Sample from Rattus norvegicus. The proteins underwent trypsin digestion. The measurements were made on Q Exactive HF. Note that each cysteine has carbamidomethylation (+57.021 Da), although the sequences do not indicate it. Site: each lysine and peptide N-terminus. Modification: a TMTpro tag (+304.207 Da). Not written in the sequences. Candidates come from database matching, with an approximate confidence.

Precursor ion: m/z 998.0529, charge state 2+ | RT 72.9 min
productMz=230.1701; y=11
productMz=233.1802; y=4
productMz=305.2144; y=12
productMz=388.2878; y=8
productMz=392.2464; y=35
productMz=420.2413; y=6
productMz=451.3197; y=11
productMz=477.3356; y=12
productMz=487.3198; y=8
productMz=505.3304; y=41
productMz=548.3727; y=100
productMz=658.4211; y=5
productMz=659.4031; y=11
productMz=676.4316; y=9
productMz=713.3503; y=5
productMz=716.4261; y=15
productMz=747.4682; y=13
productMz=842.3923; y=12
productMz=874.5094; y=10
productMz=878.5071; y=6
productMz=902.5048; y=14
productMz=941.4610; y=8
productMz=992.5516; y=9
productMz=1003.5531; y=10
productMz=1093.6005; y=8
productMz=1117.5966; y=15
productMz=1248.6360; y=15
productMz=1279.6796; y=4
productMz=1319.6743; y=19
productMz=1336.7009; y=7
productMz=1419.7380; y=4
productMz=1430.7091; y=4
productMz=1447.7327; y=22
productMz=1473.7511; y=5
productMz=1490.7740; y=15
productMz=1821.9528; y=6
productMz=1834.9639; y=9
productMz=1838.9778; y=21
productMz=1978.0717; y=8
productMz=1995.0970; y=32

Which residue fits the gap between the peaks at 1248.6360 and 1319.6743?
Observed difference: 71.0383. Matching residue: alanine (A). Residue mass: 71.0371.

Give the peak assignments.
ion	m/z
y1	451.32
y2	548.37
y3	676.43
y4	747.47
y5	878.51
y6	992.55
y7	1093.60
y8	1279.68
y10	1490.77
b1	392.25
b2	505.33
b4	716.43
b5	902.50
b6	1003.55
b7	1117.60
b8	1248.64
b9	1319.67
b10	1447.73
y3-H2O	658.42
y3-NH3	659.40
y10-NH3	1473.75
b2-H2O	487.32
b10-NH3	1430.71
a2	477.34
a5	874.51
a10	1419.74
precursor	1995.10
whole tag	305.21

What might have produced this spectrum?
SLPNWTNMAQPK
How sure: 0.99
Not ruled out: none close